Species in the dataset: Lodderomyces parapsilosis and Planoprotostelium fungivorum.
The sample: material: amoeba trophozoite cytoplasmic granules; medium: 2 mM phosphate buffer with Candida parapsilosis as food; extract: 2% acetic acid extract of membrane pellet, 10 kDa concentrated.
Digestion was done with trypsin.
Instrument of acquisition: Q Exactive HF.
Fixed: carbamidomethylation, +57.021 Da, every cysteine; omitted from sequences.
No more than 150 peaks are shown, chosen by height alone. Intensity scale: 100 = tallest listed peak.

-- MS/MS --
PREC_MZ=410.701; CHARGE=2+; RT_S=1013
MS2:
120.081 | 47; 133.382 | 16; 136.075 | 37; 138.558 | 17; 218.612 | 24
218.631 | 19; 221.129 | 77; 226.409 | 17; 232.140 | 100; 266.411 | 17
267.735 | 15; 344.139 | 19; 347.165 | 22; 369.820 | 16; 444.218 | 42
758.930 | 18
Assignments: 120.081 immonium F, 221.129 a(2), 232.140 y(2), 347.165 y(3), 444.218 y(4)
Peptide call: TFQPDGR
Estimated confidence: fairly high, 90%
Modifications: none | Monoisotopic mass: 819.3875 Da | Bonds covered: 3 of 6 | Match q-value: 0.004 | From protein: VWFA domain-containing protein (PROFUN_06232, A0A2P6NE45) | Position in protein: 272-278 | Neutral mass: 819.387 Da | Residues whose order the peaks leave open: T1-Q3, G6-R7